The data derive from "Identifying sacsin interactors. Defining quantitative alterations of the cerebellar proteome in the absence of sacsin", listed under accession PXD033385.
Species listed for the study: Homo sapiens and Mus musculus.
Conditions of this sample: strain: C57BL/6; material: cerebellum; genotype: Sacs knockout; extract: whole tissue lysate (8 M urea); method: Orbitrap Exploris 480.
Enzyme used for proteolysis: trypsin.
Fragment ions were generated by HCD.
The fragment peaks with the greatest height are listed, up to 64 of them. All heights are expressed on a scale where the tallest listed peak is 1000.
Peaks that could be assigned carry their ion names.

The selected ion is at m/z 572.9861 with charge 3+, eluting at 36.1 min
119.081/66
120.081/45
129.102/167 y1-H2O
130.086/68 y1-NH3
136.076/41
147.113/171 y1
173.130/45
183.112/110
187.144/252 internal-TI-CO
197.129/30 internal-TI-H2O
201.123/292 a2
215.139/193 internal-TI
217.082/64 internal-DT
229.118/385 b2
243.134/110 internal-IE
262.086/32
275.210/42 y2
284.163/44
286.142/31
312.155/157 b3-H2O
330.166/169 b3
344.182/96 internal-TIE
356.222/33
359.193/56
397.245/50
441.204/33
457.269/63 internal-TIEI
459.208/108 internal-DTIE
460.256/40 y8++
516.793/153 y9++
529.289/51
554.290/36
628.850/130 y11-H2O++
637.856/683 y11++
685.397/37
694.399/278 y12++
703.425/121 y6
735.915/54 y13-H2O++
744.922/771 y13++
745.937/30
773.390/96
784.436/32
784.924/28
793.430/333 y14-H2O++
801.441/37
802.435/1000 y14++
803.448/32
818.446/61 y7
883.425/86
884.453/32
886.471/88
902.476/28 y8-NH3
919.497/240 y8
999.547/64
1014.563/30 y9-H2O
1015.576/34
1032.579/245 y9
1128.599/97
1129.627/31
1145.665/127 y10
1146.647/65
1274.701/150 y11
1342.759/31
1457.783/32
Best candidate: IDTIEIITDRQSGKK [firm]
Formula: C73H129N21O26
Explained intensity: 82%
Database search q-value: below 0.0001
Precursor neutral mass: 1715.936 Da